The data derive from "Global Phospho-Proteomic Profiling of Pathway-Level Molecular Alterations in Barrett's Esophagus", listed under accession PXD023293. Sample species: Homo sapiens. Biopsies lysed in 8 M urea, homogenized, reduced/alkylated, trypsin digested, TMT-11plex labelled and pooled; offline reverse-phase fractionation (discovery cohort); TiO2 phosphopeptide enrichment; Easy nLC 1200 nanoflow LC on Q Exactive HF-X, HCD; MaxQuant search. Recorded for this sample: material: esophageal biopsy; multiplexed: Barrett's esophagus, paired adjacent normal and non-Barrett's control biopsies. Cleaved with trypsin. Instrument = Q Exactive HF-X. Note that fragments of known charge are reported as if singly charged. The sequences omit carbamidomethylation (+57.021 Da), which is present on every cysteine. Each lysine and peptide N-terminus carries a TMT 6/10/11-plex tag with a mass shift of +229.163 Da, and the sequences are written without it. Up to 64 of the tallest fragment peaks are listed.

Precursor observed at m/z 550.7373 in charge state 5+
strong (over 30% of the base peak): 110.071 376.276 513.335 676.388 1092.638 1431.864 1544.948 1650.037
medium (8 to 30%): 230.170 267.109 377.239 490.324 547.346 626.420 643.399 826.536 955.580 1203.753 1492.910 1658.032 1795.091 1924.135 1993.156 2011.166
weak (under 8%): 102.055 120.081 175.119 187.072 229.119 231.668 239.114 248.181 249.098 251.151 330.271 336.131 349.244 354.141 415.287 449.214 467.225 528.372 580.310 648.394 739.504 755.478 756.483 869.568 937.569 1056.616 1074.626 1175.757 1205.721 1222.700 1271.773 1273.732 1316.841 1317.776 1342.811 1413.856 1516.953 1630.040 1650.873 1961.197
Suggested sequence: FIGELGKLDLIHESILHK
Chance of being right: 99%
Other contenders: none close
Molecular formula: C120[13C]12H216N27[15N]3O32; Calculated mass: 2748.6511 Da; Precursor mass error: -0.3 ppm; Intensity explained: 87%; Source protein: Eukaryotic translation initiation factor 4 gamma 2 (EIF4G2, P78344); Protein positions: 213-230; Neutral mass: 2748.650 Da; Order taken from the database: G6-K7
Explained peaks: 102.055 (imm. E), 110.071 (imm. H), 120.081 (imm. F), 187.072 (int(GE)), 229.119 (int(LD)), 230.170 (whole tag), 239.114 (int(HE-CO)), 249.098 (int(HE-H2O)), 251.151 (int(IH)), 267.109 (int(HE)), 336.131 (int(HES-H2O)), 349.244 (a1), 354.141 (int(HES)), 376.276 (y1), 377.239 (b1), 415.287 (int(GK)), 467.225 (int(IHES)), 490.324 (b2), 513.335 (y2), 528.372 (int(LGK)), 547.346 (b3), 626.420 (y3), 643.399 (int(GKLD)), 648.394 (a4), 676.388 (b4), 739.504 (y4), 826.536 (y5), 937.569 (y6-H2O), 955.580 (y6), 1074.626 (y7-H2O), 1092.638 (y7), 1175.757 (a7), 1203.753 (b7), 1205.721 (y8), 1316.841 (b8), 1413.856 (b9-H2O), 1431.864 (b9), 1516.953 (a10), 1544.948 (b10), 1630.040 (a11), 1658.032 (b11), 1795.091 (b12), 1924.135 (b13), 1961.197 (y13), 1993.156 (b14-H2O), 2011.166 (b14)